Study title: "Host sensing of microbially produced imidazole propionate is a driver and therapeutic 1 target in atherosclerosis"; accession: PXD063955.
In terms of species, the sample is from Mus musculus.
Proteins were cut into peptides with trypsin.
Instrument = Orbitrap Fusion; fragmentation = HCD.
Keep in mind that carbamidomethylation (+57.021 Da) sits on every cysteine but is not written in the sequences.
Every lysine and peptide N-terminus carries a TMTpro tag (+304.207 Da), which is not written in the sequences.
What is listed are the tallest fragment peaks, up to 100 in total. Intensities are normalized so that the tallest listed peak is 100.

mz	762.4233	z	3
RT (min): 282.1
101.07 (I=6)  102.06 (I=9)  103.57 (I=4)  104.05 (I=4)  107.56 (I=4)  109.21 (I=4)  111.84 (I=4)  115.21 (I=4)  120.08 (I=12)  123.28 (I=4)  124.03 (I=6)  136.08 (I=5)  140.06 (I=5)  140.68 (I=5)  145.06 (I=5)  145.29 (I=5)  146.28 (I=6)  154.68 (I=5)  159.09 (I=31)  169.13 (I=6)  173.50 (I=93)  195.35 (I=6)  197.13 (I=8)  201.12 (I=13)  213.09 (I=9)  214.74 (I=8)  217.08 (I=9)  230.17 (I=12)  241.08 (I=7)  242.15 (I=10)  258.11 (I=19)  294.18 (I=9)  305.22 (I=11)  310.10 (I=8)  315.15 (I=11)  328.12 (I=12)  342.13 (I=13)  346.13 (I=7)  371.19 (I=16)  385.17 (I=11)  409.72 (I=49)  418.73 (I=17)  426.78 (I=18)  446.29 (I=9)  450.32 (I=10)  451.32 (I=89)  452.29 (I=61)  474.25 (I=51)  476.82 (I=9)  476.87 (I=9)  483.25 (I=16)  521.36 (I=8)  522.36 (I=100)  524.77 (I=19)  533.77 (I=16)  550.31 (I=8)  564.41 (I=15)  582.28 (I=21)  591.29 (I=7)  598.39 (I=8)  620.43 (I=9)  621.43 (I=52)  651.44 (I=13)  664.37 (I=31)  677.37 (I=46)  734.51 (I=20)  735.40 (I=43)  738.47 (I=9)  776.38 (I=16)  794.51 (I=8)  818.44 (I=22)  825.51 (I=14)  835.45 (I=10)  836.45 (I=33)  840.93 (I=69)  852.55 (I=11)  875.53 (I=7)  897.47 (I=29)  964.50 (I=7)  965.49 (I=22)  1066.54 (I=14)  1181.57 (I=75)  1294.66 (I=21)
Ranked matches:
  FPDATETDLQELVAK | confident
Precursor error: +1.4 ppm
Source protein: Vitamin D-binding protein (GC, Q3MHN5)
Position in protein: 429-443
Organism: Bos taurus
Precursor neutral mass: 2284.248 Da
Order taken from the database: P2-D3, Q10-E11
Peaks accounted for:
* 101.07 = immonium Q
* 102.06 = immonium E
* 120.08 = immonium F
* 305.22 = cleaved tag
* 328.12 = int ETD-H2O
* 346.13 = int ETD
* 371.19 = int LQE
* 385.17 = int PDAT
* 451.32 = y1
* 452.29 = b1
* 522.36 = y2
* 621.43 = y3
* 664.37 = b3
* 734.51 = y4
* 735.40 = b4
* 818.44 = b5-H2O
* 836.45 = b5
* 965.49 = b6
* 1066.54 = b7
* 1181.57 = b8
* 1294.66 = b9